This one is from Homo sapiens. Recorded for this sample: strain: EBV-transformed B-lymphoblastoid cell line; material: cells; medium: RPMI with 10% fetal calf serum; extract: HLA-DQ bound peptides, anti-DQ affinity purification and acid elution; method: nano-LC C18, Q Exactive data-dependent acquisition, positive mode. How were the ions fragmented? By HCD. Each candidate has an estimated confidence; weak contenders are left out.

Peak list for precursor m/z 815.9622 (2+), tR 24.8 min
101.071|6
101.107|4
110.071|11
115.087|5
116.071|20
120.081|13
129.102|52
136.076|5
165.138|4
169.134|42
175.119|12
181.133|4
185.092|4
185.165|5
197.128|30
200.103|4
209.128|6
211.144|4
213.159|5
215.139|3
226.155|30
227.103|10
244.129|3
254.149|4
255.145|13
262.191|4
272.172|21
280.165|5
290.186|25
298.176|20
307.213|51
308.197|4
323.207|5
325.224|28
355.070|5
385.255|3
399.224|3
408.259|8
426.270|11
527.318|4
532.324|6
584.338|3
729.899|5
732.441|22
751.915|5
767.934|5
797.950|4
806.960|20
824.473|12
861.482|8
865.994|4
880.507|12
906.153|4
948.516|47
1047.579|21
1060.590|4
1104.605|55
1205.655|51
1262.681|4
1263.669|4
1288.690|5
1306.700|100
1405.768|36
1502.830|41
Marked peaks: 175.12 -> y1 +R, 272.17 -> y2 +P, 385.26 -> y3 +L, 532.32 -> y4 +F, 732.44 -> y6 +TV, 861.48 -> y7 +E, 948.52 -> y8 +S, 1047.58 -> y9 +V, 1104.61 -> y10 +G, 1205.66 -> y11 +T, 1306.70 -> y12 +T, 1405.77 -> y13 +V, 1502.83 -> y14 +P, 751.92 -> y14^2, 226.16 -> b2 +KP, 325.22 -> b3 +V, 426.27 -> b4 +T, 527.32 -> b5 +T, 584.34 -> b6 +G, 255.15 -> y2-17, 1288.69 -> y12-18, 209.13 -> b2-17, 307.21 -> b3-18, 308.20 -> b3-17, 408.26 -> b4-18, 101.11 -> a1, 806.96 -> parent-18^2, 169.13 -> PV-28 internal, 197.13 -> PV internal, 211.14 -> LP internal, 244.13 -> GVS internal, 280.17 -> PVT-18 internal, 298.18 -> PVT internal, 399.22 -> PVTT internal, 120.08 -> Imm-F
Best hit: KPVTTGVSETVFLPR
Confidence in the match: very strong
Chemical formula: C74H123N19O22 | Calculated mass: 1629.9090 Da | Bond coverage: 13 of 14 | Protein: HLA class II histocompatibility antigen, DR alpha chain (HLA-DRA, P01903) | Position in protein: 151-165 | Organism: Homo sapiens | Residues whose order the peaks leave open: T10-V11